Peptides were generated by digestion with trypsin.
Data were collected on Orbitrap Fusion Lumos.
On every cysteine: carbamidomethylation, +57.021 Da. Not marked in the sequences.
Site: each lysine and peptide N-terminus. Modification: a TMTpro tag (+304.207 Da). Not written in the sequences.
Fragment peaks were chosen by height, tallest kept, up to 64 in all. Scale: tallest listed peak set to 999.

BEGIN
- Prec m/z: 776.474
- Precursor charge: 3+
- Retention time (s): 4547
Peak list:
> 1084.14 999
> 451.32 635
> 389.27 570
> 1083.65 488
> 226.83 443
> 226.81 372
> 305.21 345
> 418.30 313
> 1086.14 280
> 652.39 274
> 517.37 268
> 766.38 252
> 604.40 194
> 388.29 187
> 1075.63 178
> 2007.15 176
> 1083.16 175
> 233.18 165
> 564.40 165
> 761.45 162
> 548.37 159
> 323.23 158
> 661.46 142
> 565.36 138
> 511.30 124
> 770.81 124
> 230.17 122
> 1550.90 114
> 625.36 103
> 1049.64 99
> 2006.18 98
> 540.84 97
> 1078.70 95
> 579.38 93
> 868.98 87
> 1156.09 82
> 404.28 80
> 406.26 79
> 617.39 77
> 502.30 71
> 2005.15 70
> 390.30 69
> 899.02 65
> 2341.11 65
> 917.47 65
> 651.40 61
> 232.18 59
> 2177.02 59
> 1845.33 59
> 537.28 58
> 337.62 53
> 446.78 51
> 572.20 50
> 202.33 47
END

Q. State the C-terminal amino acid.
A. It is lysine (K).

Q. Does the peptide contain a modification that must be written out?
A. None.

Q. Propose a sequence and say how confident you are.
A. ILKDLDEDIRGK (very high, 99%)

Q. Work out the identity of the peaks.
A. y1 = 451.32 | y4²⁺ = 389.27 | tag ion = 305.21 | b1 = 418.30 | y6²⁺ = 511.30 | precursor-NH3³⁺ = 770.81 | b8 = 1550.90 | y8²⁺ = 625.36 | b4 = 1078.70 | y6-H2O²⁺ = 502.30 | a1 = 390.30 | y10²⁺ = 899.02 | y5²⁺ = 446.78

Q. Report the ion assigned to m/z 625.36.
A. At m/z 625.36: y8²⁺, corresponding to the last 8 residues (LDEDIRGK), charge 2+.

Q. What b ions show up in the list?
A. b1, b4 and b8.

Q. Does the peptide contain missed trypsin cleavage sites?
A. Total missed: 2 (after K3 and R10).

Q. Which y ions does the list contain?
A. y1, y4, y5, y6, y8 and y10.